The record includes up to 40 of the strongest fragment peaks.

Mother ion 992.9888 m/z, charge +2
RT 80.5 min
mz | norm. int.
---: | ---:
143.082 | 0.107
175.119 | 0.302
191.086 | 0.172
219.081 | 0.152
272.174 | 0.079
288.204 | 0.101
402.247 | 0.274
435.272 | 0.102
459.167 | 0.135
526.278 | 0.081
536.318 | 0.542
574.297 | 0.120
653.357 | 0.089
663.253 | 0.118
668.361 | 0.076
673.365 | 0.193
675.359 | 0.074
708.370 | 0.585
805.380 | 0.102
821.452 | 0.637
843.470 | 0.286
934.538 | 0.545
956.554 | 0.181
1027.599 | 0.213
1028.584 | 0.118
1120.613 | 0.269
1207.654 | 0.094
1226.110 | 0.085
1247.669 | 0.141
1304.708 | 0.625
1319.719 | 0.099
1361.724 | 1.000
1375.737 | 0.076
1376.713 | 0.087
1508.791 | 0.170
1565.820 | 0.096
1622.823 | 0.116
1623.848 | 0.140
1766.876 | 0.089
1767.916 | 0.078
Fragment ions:
y1 +R	175.119
y2 +I	288.204
y3 +F	435.272
y4 +T	536.318
y6 +GD	708.370
y7 +L	821.452
y8 +I	934.538
y9 +W	1120.613
y10 +S	1207.654
y11 +P	1304.708
y12 +G	1361.724
y13 +F	1508.791
y14 +G	1565.820
y15 +G	1622.823
y17 +GS	1766.876
b2 +SM	219.081
b6-H2O	459.167
b8-H2O	663.253
a2	191.086
Proposed peptide: SMGSGGFGPSWILGDTFIR
ID confidence: 99%
Not ruled out: nothing close
Elemental formula: C90H133N23O26S
Precursor error: +5.9 ppm
Explained intensity: 68%
Cleavages seen: 15 of 18
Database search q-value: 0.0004
Neutral mass: 1983.963 Da
Termini: one end was not made by the enzyme
Order not shown by the fragments: S1-M2, G3-S4, G14-D15

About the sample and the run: Protease for the digest: trypsin. Fragmentation type: HCD.